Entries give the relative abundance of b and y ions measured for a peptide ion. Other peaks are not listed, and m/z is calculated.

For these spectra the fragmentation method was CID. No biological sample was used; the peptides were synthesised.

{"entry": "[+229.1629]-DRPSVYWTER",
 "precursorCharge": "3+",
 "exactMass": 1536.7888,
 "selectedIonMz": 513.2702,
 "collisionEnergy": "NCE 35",
 "peaks": [[175.119, 17, "y1"], [251.153, 10, "b2++"], [304.162, 3, "y2"], [343.195, 3, "b4++"], [345.197, 8, "b1"], [377.680, 1, "y5++"], [392.729, 3, "b5++"], [405.209, 8, "y3"], [470.730, 1, "y7++"], [474.261, 9, "b6++"], [501.298, 6, "b2"], [567.301, 14, "b7++"], [591.289, 16, "y4"], [597.307, 14, "y9++"], [598.351, 3, "b3"], [617.825, 24, "b8++"], [682.346, 100, "b9++"], [754.352, 17, "y5"], [784.451, 1, "b5"], [853.420, 3, "y6"], [947.515, 1, "b6"], [1037.505, 5, "y8"]]}

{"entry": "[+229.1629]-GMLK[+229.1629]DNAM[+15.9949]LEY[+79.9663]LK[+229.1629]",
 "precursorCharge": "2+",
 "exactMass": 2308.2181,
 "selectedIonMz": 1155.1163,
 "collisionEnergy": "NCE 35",
 "peaks": [[376.276, 12, "y1"], [418.232, 3, "b2"], [489.360, 5, "y2"], [531.316, 4, "b3"], [732.389, 12, "y3"], [789.425, 2, "b10++"], [861.432, 3, "y4"], [888.574, 17, "b4"], [889.962, 6, "y10++"], [910.940, 3, "b11++"], [946.504, 4, "y11++"], [967.482, 11, "b12++"], [974.516, 11, "y5"], [1003.601, 100, "b5"], [1012.024, 3, "y12++"], [1117.644, 13, "b6"], [1121.552, 6, "y6"], [1188.681, 10, "b7"], [1192.589, 4, "y7"], [1306.632, 32, "y8"], [1335.717, 5, "b8"], [1421.658, 6, "y9"], [1448.801, 4, "b9"], [1577.843, 8, "b10"], [1778.916, 1, "y10"], [1820.873, 2, "b11"], [1933.957, 5, "b12"]]}

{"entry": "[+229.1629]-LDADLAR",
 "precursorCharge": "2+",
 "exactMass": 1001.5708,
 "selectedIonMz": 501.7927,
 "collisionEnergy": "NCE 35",
 "peaks": [[175.119, 13, "y1"], [343.254, 5, "b1"], [359.240, 84, "y3"], [458.281, 38, "b2"], [474.267, 2, "y4"], [529.318, 3, "b3"], [545.304, 29, "y5"], [644.345, 100, "b4"], [660.331, 7, "y6"], [757.429, 15, "b5"], [828.466, 18, "b6"]]}

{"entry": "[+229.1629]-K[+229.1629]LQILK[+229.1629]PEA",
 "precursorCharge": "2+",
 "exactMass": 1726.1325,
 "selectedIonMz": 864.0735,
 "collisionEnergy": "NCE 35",
 "peaks": [[471.331, 2, "b4++"], [587.428, 10, "b1"], [673.408, 8, "y4"], [700.512, 4, "b2"], [706.502, 100, "b6++"], [755.028, 2, "b7++"], [786.492, 9, "y5"], [819.550, 24, "b8++"], [828.571, 15, "b3"], [899.576, 2, "y6"], [941.655, 9, "b4"], [1027.635, 3, "y7"], [1054.739, 11, "b5"], [1140.719, 6, "y8"], [1411.997, 2, "b6"]]}

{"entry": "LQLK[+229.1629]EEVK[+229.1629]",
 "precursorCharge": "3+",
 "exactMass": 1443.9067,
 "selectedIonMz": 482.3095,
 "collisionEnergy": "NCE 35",
 "peaks": [[242.150, 34, "b2"], [355.234, 13, "b3"], [356.750, 34, "b4++"], [367.218, 1, "y4++"], [376.276, 87, "y1"], [421.271, 29, "b5++"], [475.344, 76, "y2"], [485.792, 2, "b6++"], [535.326, 34, "b7++"], [545.847, 48, "y5++"], [602.389, 100, "y6++"], [604.387, 29, "y3"], [666.419, 2, "y7++"], [712.492, 3, "b4"], [733.429, 23, "y4"], [841.534, 2, "b5"]]}

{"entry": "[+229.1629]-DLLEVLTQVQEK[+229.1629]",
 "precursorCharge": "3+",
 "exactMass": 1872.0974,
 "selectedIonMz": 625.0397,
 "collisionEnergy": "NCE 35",
 "peaks": [[317.192, 6, "y3++"], [366.726, 7, "y4++"], [376.276, 100, "y1"], [430.756, 5, "y5++"], [458.281, 3, "b2"], [481.279, 11, "y6++"], [505.318, 42, "y2"], [537.821, 3, "y7++"], [571.365, 37, "b3"], [587.356, 5, "y8++"], [633.377, 64, "y3"], [700.408, 12, "b4"], [732.445, 22, "y4"], [764.961, 1, "y11++"], [799.476, 20, "b5"], [860.504, 15, "y5"], [912.560, 25, "b6"], [961.552, 4, "y6"], [1013.608, 9, "b7"], [1141.667, 7, "b8"], [1240.735, 6, "b9"]]}

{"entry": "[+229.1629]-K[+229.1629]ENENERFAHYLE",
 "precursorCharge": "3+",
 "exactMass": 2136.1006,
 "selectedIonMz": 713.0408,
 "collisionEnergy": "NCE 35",
 "peaks": [[261.145, 2, "y2"], [358.739, 9, "b2++"], [415.760, 5, "b3++"], [480.282, 5, "b4++"], [537.303, 7, "b5++"], [561.267, 5, "y4"], [587.428, 5, "b1"], [601.825, 11, "b6++"], [632.304, 5, "y5"], [654.304, 23, "y10++"], [679.875, 11, "b7++"], [753.409, 7, "b8++"], [775.847, 2, "y12++"], [779.372, 5, "y6"], [788.928, 25, "b9++"], [857.457, 100, "b10++"], [935.473, 5, "y7"], [938.989, 30, "b11++"], [995.531, 2, "b12++"], [1178.559, 2, "y9"]]}

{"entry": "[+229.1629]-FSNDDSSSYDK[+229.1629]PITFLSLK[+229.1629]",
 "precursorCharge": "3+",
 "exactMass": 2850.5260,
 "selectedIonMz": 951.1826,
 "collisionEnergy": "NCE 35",
 "peaks": [[376.276, 11, "y1"], [377.239, 5, "b1"], [464.271, 2, "b2"], [489.360, 5, "y2"], [576.392, 12, "y3"], [578.314, 3, "b3"], [689.476, 9, "y4"], [693.341, 18, "b4"], [808.367, 29, "b5"], [810.510, 5, "y10++"], [836.544, 9, "y5"], [892.042, 2, "y11++"], [895.399, 3, "b6"], [901.436, 2, "b12++"], [935.558, 3, "y12++"], [937.592, 11, "y6"], [957.978, 3, "b13++"], [982.432, 2, "b7"], [1008.502, 6, "b14++"], [1022.590, 20, "y14++"], [1050.676, 3, "y7"], [1069.464, 2, "b8"], [1080.104, 12, "y15++"], [1082.036, 5, "b15++"], [1137.617, 2, "y16++"], [1138.578, 6, "b16++"], [1147.729, 27, "y8"], [1182.094, 5, "b17++"], [1194.639, 3, "y17++"], [1232.527, 2, "b9"], [1238.155, 6, "y18++"], [1238.636, 11, "b18++"], [1347.554, 100, "b10"], [1504.987, 2, "y9"]]}